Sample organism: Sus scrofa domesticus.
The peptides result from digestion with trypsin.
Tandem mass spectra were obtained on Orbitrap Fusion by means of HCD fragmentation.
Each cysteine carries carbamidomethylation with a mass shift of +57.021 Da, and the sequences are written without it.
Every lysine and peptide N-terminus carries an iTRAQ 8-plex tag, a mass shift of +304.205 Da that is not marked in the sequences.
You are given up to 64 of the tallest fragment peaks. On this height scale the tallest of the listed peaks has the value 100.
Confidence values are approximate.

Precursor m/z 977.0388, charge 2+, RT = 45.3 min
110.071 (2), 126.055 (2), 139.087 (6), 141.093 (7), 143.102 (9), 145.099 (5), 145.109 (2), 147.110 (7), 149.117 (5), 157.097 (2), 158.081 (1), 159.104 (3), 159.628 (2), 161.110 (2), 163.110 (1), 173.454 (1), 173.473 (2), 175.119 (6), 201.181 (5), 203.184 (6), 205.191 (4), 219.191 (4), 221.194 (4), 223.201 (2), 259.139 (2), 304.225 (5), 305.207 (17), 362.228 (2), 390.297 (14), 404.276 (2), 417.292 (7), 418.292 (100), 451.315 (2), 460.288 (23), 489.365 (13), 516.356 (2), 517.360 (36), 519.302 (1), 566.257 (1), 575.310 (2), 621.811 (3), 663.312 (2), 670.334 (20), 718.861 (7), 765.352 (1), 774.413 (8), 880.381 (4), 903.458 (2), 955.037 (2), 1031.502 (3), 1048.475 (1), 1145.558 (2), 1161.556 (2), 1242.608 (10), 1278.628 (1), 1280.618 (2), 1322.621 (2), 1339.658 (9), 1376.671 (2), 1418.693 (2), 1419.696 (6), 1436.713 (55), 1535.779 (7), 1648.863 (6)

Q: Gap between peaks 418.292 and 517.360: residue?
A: They sit 99.068 apart, and that matches valine (V) (residue mass 99.068).

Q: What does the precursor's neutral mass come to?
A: The m/z less the proton mass (1.00728), all multiplied by 2, is 1952.063 Da.

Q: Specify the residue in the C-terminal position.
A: It is arginine (R).

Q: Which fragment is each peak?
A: [(175.119, "y1"), (460.288, "y4"), (575.310, "y5"), (774.413, "y7"), (903.458, "y8"), (1031.502, "y9"), (1145.558, "y10"), (1242.608, "y11"), (621.811, "y11^2"), (1339.658, "y12"), (670.334, "y12^2"), (1436.713, "y13"), (718.861, "y13^2"), (1535.779, "y14"), (418.292, "b1"), (517.360, "b2"), (259.139, "y2-NH3"), (1322.621, "y12-NH3"), (1418.693, "y13-H2O"), (1419.696, "y13-NH3"), (390.297, "a1"), (489.365, "a2"), (566.257, "internal PPNQE"), (663.312, "internal PPPNQE")]

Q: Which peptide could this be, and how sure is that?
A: LVPPPNQEAQDAITR [confident, 99%]